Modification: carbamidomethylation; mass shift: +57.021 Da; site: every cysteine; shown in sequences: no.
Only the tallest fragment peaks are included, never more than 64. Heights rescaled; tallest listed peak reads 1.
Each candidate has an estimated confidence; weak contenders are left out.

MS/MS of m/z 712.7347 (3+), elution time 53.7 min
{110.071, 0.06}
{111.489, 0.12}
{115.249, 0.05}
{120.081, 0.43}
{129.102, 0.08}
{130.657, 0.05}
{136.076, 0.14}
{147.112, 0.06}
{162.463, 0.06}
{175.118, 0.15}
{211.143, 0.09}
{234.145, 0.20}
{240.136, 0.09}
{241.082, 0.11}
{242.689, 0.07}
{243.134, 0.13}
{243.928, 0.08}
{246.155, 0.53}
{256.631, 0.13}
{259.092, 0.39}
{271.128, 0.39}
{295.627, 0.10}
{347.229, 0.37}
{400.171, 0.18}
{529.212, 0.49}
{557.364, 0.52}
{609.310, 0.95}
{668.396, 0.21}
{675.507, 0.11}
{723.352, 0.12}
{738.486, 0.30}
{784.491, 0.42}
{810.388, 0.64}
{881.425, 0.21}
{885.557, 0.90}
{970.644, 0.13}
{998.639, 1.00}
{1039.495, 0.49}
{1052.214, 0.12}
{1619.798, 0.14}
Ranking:
1) LQ(deam)LRLLFLVGTASNPHEAR - very high, 99%
Elemental formula: C96H158N28O27
Monoisotopic mass: 2135.1851 Da
Precursor mass error: -1.3 ppm
Cleavages seen: 12 of 18
Protein match: N-acetyllactosaminide beta-1,3-N-acetylglucosaminyltransferase 3 (B3GNT3, Q9Y2A9)
Protein positions: 139-157
Taxon: Homo sapiens
Measured neutral mass: 2135.182 Da
Explained peaks:
175.12  y1
246.16  y2
256.63  y4(2+)
609.31  y5
723.35  y6
810.39  y7
881.43  y8
1039.50  y10
243.13  b2
738.49  b6
885.56  b7
998.64  b8
970.64  a8
110.07  immonium H
120.08  immonium F

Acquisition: The material is from Homo sapiens. Fragmentation was carried out by HCD.